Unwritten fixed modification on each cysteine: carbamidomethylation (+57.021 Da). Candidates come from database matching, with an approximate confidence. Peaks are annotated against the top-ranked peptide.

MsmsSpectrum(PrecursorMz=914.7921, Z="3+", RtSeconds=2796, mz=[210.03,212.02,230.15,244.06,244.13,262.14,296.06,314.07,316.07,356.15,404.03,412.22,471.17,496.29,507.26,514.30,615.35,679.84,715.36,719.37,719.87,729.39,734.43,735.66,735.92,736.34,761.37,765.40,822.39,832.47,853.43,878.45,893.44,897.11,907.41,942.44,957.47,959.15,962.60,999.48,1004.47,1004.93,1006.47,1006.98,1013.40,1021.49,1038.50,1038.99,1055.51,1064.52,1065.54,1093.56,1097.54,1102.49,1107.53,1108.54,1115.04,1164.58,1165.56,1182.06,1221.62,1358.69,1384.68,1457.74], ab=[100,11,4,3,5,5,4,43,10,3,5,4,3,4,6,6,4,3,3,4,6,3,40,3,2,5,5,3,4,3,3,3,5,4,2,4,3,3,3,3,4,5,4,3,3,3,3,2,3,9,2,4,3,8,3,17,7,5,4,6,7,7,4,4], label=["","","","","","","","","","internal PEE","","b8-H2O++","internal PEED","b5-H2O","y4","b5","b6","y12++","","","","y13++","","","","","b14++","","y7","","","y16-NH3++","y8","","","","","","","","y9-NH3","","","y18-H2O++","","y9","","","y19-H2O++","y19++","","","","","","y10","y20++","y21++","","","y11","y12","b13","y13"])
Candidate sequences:
#1 NATKVTPEEDSLVHISQASLDCTVK: very likely
Modified residues: only the fixed ones; Calculated mass: 2741.3542 Da; Precursor mass error: +0.1 ppm; Cleavages seen: 11 of 24; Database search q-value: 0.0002; Order not shown by the fragments: N1-K4, P7-L12, S19-D21, C22-K25

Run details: Taxonomy: Arabidopsis thaliana. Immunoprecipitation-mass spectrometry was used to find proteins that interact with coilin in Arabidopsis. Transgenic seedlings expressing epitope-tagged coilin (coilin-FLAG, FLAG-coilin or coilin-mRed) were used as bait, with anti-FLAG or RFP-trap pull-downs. Conditions of this sample: strain: Col-0; material: seedlings; time: 2 weeks old. The peptides result from digestion with trypsin. The fragmentation method was HCD, and the measurements were made on Q Exactive.